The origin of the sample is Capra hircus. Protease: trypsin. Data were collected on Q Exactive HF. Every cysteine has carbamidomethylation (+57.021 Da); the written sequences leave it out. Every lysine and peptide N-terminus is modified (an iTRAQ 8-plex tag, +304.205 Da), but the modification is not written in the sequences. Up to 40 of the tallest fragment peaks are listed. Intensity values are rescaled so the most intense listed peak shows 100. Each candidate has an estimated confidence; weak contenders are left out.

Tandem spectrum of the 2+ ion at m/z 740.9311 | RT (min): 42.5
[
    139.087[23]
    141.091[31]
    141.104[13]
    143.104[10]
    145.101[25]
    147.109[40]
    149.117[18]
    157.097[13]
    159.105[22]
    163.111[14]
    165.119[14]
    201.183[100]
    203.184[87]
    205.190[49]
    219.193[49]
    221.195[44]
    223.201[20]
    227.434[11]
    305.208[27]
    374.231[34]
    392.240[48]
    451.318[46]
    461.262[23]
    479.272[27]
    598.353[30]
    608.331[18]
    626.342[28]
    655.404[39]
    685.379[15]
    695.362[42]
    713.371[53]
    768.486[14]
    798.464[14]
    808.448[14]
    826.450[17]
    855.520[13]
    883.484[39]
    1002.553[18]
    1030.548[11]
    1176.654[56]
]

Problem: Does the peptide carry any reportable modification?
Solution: Modifications to report: none.

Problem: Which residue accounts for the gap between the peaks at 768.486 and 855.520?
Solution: The residue matching the gap of 87.034 is serine (S), residue mass 87.032.

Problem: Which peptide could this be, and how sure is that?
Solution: SSFSLGFK - 99%

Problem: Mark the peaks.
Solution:
* 713.371 = b4
* 392.240 = b1
* 451.318 = y1
* 695.362 = b4-H2O
* 655.404 = y3
* 883.484 = b6
* 598.353 = a3
* 626.342 = b3
* 479.272 = b2
* 461.262 = b2-H2O
* 1002.553 = a7
* 608.331 = b3-H2O
* 826.450 = b5
* 685.379 = a4
* 798.464 = a5
* 768.486 = y4
* 808.448 = b5-H2O
* 855.520 = y5
* 1030.548 = b7